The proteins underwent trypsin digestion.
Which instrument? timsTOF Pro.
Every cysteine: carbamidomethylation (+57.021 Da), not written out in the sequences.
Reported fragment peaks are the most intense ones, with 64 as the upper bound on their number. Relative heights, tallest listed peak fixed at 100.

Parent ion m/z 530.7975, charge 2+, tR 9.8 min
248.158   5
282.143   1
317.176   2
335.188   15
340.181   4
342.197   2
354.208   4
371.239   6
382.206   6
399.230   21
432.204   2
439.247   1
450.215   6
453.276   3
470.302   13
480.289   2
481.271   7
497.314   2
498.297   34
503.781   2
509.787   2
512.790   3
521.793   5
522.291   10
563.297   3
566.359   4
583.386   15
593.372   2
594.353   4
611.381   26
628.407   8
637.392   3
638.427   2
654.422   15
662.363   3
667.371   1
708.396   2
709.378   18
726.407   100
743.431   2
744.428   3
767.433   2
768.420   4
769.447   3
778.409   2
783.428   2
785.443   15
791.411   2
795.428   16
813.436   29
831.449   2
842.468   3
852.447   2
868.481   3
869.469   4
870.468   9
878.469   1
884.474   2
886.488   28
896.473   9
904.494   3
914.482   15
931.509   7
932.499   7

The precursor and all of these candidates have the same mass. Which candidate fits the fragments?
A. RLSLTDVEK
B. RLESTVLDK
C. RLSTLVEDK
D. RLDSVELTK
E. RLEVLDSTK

The peptide is RLEVLDSTK (E).

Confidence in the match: 99%
Annotated peaks: y2 (248.158) | y3-H2O (317.176) | y3 (335.188) | int(LEV) (342.197) | a3 (371.239) | b3-NH3 (382.206) | b3 (399.230) | y4-H2O (432.204) | y4 (450.215) | a4 (470.302) | b4-H2O (480.289) | b4-NH3 (481.271) | b4 (498.297) | parent-H2O(2+) (521.793) | y5 (563.297) | a5 (583.386) | b5-H2O (593.372) | b5-NH3 (594.353) | b5 (611.381) | y6 (662.363) | b6-H2O (708.396) | b6-NH3 (709.378) | b6 (726.407) | a7 (785.443) | y7 (791.411) | b7-H2O (795.428) | b7 (813.436) | a8 (886.488) | b8-H2O (896.473) | y8 (904.494) | b8 (914.482)